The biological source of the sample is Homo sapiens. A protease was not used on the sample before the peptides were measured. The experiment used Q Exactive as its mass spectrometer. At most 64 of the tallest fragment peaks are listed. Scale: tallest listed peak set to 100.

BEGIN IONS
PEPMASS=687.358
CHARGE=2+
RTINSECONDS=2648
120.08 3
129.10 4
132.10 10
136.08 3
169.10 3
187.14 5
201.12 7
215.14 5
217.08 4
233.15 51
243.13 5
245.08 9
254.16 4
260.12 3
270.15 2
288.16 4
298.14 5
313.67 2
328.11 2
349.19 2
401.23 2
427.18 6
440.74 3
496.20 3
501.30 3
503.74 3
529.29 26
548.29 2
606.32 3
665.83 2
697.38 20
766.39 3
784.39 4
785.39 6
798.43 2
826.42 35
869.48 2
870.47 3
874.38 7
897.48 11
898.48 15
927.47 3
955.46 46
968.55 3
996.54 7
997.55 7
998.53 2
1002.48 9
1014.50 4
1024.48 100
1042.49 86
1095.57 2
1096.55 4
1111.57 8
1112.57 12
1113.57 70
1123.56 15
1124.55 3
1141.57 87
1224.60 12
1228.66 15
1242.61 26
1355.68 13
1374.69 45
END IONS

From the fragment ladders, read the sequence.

For precursor m/z 687.358 and charge 2+: neutral mass 1372.701 Da.

y series | from C-terminus | start H2O + H+ (19.018):
y1 132.10: +113.08 = L/I
y2 233.15: +101.05 = T
y? 548.29: +315.14 = a gap that could be E + W
Step from the last y ion to MH+: 825.42 = a gap, not read here

The b ladder begins at 1.007 (a proton) and is read from the N-terminus:
b2 254.16: +253.15 = a gap that could be P + R
b3 401.23: +147.07 = F
b4 529.29: +128.06 = Q
b6 697.38: +168.09 = a gap that could be A + P
b7 826.42: +129.04 = E
b8 955.46: +129.04 = E
b9 1042.49: +87.03 = S
b10 1141.57: +99.08 = V
b11 1242.61: +101.04 = T
From the end of the b ladder to the whole peptide (MH+, less water): 113.09 = L/I

These steps get as far as <gap 253.15>FQ<gap 168.09>EESVTL, leaving the gaps open. L is written for L/I.

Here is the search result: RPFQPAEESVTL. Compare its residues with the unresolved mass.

Gap 253.15 -> RP (253.154)
Gap 168.09 -> PA (168.090)
The whole peptide comes to 1372.699 Da, against 1372.701 measured.

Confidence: 0.99
Fragment matches: 1024.48 [b(9)-H2O] | 1141.57 [b(10)] | 1042.49 [b(9)] | 1113.57 [a(10)] | 233.15 [y(2)] | 955.46 [b(8)] | 826.42 [b(7)] | 1242.61 [b(11)] | 529.29 [b(4)] | 697.38 [b(6)] | 1123.56 [b(10)-H2O] | 1224.60 [b(11)-H2O] | 132.10 [y(1)] | 201.12 [internal VT] | 427.18 [internal PAEE] | 215.14 [y(2)-H2O] | 298.14 [internal PAE] | 1014.50 [a(9)] | 288.16 [internal SVT] | 254.16 [b(2)] | 217.08 [internal ES] | 120.08 [immonium F] | 927.47 [a(8)] | 1124.55 [b(10)-NH3] | 169.10 [internal PA] | 401.23 [b(3)] | 270.15 [internal SVT-H2O] | 548.29 [y(5)] | 349.19 [b(6) 2+]